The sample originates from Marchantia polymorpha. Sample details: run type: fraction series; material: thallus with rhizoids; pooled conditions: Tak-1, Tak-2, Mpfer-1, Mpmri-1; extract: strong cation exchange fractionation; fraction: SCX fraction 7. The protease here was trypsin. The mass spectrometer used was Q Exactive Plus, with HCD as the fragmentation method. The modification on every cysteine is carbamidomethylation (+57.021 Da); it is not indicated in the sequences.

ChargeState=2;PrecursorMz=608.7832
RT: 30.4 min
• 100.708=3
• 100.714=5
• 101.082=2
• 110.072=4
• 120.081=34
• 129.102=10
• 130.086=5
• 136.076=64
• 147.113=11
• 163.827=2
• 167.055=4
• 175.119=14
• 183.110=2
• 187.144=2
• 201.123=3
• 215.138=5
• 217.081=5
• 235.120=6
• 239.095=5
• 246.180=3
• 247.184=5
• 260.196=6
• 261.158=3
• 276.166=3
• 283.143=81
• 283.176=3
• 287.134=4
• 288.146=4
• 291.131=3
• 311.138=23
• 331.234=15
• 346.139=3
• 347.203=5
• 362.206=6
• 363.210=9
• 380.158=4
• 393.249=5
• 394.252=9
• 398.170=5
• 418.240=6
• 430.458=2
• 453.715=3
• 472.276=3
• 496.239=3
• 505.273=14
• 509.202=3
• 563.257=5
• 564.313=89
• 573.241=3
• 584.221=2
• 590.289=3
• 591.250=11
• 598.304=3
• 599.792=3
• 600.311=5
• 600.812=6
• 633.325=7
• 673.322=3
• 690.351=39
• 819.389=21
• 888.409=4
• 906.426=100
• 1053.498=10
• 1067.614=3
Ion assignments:
175.119 y1 +R
276.166 y2 +T
347.203 y3 +A
418.240 y4 +A
505.273 y5 +S
633.325 y6 +Q
690.351 y7 +G
819.389 y8 +E
906.426 y9 +S
453.715 y9^2
1053.498 y10 +F
311.138 b2 +YF
398.170 b3 +S
673.322 y7-NH3
888.409 y9-H2O
380.158 b3-H2O
509.202 b4-H2O
283.143 a2
217.081 int(SE)
287.134 int(QSA)
120.081 F immonium
136.076 Y immonium
Match: YFSEGQSAATR
How sure: almost certain, 99%
Chemical formula: C52H77N15O19 | Precursor neutral mass: 1215.552 Da